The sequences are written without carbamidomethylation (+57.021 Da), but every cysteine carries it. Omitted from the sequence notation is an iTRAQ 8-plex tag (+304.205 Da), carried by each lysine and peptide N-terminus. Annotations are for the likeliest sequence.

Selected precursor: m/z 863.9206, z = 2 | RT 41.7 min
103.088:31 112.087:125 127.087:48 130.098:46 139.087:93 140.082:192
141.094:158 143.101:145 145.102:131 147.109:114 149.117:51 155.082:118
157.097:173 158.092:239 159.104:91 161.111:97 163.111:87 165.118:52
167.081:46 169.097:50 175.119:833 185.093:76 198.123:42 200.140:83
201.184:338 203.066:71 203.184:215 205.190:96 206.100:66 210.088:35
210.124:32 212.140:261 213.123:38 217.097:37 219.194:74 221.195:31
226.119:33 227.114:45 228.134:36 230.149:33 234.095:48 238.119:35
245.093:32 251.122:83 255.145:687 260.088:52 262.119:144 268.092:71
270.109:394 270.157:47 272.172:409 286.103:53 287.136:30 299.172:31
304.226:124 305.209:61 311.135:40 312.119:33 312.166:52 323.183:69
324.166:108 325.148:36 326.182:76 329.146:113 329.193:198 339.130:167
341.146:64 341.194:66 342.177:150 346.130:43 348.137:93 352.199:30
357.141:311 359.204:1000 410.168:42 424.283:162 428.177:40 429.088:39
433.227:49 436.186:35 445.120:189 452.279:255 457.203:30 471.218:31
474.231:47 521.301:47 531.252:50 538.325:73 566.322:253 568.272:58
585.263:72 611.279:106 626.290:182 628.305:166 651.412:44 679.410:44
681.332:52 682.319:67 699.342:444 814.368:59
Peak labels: {"175.119": "y1 +R", "272.172": "y2 +P", "359.204": "y3 +S", "474.231": "y4 +D", "531.252": "y5 +G", "628.305": "y6 +P", "699.342": "y7 +A", "814.368": "y8 +D", "452.279": "b1 +F", "566.322": "b2 +N", "679.410": "b3 +L", "158.092": "y1-NH3", "255.145": "y2-NH3", "341.194": "y3-H2O", "342.177": "y3-NH3", "457.203": "y4-NH3", "611.279": "y6-NH3", "681.332": "y7-H2O", "682.319": "y7-NH3", "424.283": "a1", "538.325": "a2", "651.412": "a3", "127.087": "PG-CO internal", "155.082": "PG internal", "157.097": "SP-CO internal", "167.081": "SP-H2O internal", "169.097": "AP internal", "185.093": "SP internal", "200.140": "NL-CO internal", "203.066": "SD internal", "226.119": "APG internal", "228.134": "NL internal", "260.088": "GDS internal", "270.109": "PGD internal", "341.146": "DAPG internal", "357.141": "PGDS internal", "112.087": "imm. R-NH3", "305.209": "tag ion"}
Rank 1: FNLM(+15.99)SDAPGDSPR [99%]
Mods: oxidation on M4 | Theoretical neutral mass: 1725.8299 Da | Share of listed intensity explained: 57% | Bonds covered: 11 of 12 | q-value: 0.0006 | Measured neutral mass: 1725.827 Da | Order not shown by the fragments: M4-S5

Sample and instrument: Species sampled: Rattus rattus. Recorded for this sample: material: INS-1E insulinoma cells; strain: INS-1E. Proteins were cut into peptides with trypsin. Peptides were fragmented with HCD and the spectra were recorded on LTQ Orbitrap Velos.